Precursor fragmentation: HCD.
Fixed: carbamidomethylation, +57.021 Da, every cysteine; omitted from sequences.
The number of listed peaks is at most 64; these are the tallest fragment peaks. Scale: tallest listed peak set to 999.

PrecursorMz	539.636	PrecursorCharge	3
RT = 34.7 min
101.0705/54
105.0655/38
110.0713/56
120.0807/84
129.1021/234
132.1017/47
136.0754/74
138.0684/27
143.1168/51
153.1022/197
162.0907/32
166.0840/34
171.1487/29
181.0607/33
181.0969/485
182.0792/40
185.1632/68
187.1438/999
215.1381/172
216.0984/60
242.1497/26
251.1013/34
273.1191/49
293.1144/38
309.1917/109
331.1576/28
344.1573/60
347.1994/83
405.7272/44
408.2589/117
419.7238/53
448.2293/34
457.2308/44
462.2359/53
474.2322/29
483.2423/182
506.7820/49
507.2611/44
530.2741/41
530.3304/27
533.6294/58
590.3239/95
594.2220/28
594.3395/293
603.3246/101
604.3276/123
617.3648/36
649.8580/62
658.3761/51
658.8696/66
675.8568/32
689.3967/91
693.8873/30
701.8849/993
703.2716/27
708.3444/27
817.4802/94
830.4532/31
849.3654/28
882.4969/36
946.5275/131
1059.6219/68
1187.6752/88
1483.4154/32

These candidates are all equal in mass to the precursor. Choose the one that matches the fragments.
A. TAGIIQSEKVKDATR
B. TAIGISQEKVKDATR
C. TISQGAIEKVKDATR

Answer: C
Matched b and y ions: 6 for A, 6 for B and 12 for C.

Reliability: 99%
Annotation:
  101.0705 Imm-Q
  187.1438 a2
  215.1381 b2
  216.0984 int(SQ)
  242.1497 int(GAI)
  273.1191 int(SQG)
  344.1573 int(SQGA)
  347.1994 y3
  462.2359 y4
  533.6294 precursor-H2O+++
  590.3239 y5
  594.3395 y11++
  649.8580 y12-NH3++
  658.3761 y12++
  689.3967 y6
  701.8849 y13++
  817.4802 y7
  946.5275 y8
  1059.6219 y9
  1187.6752 y11